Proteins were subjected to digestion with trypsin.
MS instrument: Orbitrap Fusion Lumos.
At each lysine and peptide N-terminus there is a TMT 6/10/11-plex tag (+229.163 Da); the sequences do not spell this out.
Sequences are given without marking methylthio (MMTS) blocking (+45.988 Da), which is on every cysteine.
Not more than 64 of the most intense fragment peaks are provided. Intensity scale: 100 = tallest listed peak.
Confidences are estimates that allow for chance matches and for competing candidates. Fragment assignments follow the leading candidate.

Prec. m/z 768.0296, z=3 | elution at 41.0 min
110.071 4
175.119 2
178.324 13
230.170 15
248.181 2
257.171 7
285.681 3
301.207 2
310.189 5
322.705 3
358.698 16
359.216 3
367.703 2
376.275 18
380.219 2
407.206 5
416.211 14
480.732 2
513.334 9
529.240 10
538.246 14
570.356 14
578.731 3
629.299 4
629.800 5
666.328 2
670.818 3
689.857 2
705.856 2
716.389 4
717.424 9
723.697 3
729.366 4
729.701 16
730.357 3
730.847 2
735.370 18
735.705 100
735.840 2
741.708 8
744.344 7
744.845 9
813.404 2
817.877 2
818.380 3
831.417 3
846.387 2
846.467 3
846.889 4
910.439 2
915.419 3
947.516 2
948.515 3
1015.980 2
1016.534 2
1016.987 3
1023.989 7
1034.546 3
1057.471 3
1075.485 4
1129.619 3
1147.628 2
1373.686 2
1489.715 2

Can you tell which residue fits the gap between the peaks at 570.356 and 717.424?
Measured gap 147.068 versus residue mass 147.068: a match to phenylalanine (F).

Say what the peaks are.
376.275 (y1), 513.334 (y2), 257.171 (y2++), 570.356 (y3), 285.681 (y3++), 717.424 (y4), 359.216 (y4++), 846.467 (y5), 947.516 (y6), 301.207 (b1), 716.389 (b5), 358.698 (b5++), 831.417 (b6), 416.211 (b6++), 480.732 (b7++), 1075.485 (b8), 538.246 (b8++), 1016.534 (y7-H3PO4), 1129.619 (y8-H3PO4), 1373.686 (y10-H3PO4), 813.404 (b6-H2O), 407.206 (b6-H2O++), 1057.471 (b8-H2O), 529.240 (b8-H2O++), 629.299 (b10-H3PO4++), 744.344 (b12-H3PO4++), 817.877 (b13-H3PO4++), 846.387 (b14-H3PO4++), 735.370 (precursor-H3PO4+++), 110.071 (H immonium), 230.170 (intact tag), 629.800 (b10-H3PO4++ isotope), 744.845 (b12-H3PO4++ isotope), 818.380 (b13-H3PO4++ isotope), 846.889 (b14-H3PO4++ isotope)

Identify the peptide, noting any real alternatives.
ASRGDDEDIS(ph)TEFGHK (confidence 99%)